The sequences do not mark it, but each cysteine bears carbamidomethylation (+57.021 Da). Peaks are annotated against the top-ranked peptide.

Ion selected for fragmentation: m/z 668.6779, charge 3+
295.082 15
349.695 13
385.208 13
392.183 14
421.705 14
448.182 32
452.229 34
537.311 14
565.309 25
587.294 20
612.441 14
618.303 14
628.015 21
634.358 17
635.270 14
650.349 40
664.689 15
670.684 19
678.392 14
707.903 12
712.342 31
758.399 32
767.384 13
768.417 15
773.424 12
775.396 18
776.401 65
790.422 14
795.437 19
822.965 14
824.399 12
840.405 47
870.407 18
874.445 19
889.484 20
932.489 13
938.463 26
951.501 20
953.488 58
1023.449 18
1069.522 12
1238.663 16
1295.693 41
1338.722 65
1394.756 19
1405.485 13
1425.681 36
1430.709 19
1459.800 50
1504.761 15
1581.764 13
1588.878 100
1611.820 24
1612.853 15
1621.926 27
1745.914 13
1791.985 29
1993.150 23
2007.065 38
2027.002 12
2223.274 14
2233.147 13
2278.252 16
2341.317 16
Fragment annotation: 452.229: y3 | 565.309: y4 | 712.342: y5 | 840.405: y6 | 953.488: y7 | 775.396: b7 | 938.463: b8 | 776.401: y6-64
Putative peptide: YLVDGINYLLQM[Oxidation]LNYR (confidence 0.90)
Mods: oxidation on M12
Chemical formula: C92H142N22O26S
Bonds covered: 7 of 15
From protein: RAB7A-interacting MON1-CCZ1 complex subunit 1 (Rimoc1, Q8BR90)
Residues: 163-178
Protein's organism: Mus musculus
Measured neutral mass: 2003.012 Da
Residues whose order the peaks leave open: Y1-N7, N14-R16

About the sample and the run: Organism(s): Mus musculus. Protease: trypsin. Data were collected on timsTOF Pro. Peaks come from MaxQuant's processed lists, in which most multiply charged fragments are given as 1+.